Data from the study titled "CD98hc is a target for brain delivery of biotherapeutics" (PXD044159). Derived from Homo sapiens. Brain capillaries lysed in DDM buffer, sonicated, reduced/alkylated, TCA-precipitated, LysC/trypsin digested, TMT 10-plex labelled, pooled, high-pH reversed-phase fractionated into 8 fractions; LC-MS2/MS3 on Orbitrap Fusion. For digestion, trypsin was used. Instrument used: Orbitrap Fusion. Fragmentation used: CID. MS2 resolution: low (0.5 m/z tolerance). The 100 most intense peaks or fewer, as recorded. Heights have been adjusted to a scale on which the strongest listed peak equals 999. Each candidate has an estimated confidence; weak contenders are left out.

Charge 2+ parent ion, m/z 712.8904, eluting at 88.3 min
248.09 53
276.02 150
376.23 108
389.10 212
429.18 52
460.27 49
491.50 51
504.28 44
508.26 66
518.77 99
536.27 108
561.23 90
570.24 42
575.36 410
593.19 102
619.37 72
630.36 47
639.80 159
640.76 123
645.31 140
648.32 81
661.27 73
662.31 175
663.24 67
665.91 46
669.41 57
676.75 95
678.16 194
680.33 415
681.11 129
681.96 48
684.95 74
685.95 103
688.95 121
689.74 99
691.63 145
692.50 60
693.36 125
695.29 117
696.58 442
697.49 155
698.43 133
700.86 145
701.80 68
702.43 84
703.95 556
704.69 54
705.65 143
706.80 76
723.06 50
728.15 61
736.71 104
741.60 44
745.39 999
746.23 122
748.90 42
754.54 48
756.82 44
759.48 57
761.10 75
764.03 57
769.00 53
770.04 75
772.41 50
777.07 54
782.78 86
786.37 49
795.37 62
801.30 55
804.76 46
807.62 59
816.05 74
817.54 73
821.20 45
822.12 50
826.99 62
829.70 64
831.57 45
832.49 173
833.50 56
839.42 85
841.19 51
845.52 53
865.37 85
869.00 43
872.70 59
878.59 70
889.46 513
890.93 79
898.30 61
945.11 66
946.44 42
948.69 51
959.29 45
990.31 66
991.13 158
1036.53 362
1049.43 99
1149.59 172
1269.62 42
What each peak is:
248.09	a2
276.02	b2
376.23	y1
389.10	b3
504.28	y2
508.26	a4
518.77	y8 2+
536.27	b4
561.23	y3
575.36	y9 2+
593.19	b5
639.80	y10 2+
648.32	y4
662.31	b6-H2O
680.33	b6
703.95	parent-H2O 2+
745.39	y5
746.23	y5 isotope
832.49	y6
833.50	y6 isotope
889.46	y7
1036.53	y8
1049.43	b10
1149.59	y9
Possible sequences:
1. FQLFGSPSGQK(+229.16) (99%)
Modified residues: a TMT 6/10/11-plex tag on K11
Molecular formula: C63[13C]4H102N15[15N]O18
Monoisotopic mass: 1423.7663 Da
From protein: Lactotransferrin (LTF, P02788)
Neutral mass: 1423.766 Da